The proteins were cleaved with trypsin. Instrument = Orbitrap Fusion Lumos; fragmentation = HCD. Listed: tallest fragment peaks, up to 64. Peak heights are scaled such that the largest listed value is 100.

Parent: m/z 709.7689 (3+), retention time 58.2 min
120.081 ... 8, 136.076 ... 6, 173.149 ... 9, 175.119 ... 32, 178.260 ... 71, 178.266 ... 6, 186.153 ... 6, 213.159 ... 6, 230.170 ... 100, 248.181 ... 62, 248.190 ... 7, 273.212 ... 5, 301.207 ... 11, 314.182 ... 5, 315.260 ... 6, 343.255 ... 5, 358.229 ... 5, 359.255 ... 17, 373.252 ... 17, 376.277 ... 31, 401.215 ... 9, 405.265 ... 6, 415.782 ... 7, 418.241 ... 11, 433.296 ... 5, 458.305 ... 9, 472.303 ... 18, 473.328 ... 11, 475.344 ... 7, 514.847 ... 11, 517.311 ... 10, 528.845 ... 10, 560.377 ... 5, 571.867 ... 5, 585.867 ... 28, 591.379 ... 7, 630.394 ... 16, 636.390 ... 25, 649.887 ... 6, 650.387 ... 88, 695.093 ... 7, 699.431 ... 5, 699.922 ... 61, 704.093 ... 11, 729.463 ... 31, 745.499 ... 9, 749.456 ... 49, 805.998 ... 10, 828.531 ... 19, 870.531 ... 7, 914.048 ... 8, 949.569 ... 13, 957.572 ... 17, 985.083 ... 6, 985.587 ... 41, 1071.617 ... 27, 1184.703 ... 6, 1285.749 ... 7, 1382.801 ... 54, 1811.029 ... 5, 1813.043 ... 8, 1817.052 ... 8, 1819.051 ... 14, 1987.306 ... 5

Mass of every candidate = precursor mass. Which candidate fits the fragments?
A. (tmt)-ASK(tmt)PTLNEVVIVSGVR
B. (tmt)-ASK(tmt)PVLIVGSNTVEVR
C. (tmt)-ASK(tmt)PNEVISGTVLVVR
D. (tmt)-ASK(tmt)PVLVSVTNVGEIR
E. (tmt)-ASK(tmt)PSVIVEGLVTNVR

The answer is (tmt)-ASK(tmt)PTLNEVVIVSGVR, option A. Matches (b and y ions) = 23 for A, 8 for B, 10 for C, 8 for D and 8 for E.

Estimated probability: 99%
Assignments: 175.119 (y1), 213.159 (internal VI), 230.170 (cleaved tag), 273.212 (a1), 301.207 (b1), 314.182 (y3-NH3), 373.252 (b3 2+), 401.215 (y4-NH3), 418.241 (y4), 472.303 (b5 2+), 517.311 (y5), 528.845 (b6 2+), 585.867 (b7 2+), 630.394 (y6), 650.387 (b8 2+), 699.922 (b9 2+), 704.093 (parent-NH3 3+), 729.463 (y7), 745.499 (b3), 749.456 (b10 2+), 805.998 (b11 2+), 828.531 (y8), 870.531 (y14 2+), 914.048 (y15 2+), 957.572 (y9), 1071.617 (y10), 1184.703 (y11), 1285.749 (y12), 1382.801 (y13)